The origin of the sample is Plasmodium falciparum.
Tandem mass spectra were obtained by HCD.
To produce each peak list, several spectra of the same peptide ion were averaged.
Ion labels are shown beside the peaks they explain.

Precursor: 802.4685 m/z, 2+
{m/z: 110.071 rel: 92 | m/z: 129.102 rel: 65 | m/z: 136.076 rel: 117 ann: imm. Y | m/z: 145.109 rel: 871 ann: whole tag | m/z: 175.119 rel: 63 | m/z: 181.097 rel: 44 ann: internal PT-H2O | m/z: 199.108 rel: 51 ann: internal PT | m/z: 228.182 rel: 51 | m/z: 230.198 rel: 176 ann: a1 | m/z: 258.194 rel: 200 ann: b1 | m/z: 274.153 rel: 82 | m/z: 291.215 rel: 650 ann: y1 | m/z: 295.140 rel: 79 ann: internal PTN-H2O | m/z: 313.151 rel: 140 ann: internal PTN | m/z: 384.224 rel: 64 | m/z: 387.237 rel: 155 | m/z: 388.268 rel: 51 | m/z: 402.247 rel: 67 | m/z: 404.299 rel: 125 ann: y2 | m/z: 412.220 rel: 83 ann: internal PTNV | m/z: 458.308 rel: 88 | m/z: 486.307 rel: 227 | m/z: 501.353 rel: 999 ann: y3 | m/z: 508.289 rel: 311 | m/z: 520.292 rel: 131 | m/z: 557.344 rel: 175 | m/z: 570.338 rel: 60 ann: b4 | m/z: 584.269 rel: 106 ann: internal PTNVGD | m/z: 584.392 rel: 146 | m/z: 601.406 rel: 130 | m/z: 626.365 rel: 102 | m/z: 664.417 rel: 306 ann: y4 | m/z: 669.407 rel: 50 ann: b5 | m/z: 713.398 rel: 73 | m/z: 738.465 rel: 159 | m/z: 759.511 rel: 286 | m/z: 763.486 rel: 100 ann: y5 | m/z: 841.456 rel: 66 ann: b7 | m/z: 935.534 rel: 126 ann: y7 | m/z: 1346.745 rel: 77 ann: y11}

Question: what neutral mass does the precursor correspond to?
(m/z − 1.00728) × 2 = 1602.922 Da.

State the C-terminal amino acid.
K, lysine.

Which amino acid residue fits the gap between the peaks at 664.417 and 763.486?
Difference 99.069, in line with valine (V) (residue mass 99.068).

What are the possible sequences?
[iTRAQ4plex]-IPTNVGDVYPLK[iTRAQ4plex] [secure, 99%]

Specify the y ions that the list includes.
y1, y2, y3, y4, y5, y7 and y11.

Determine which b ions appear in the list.
b1, b4, b5 and b7.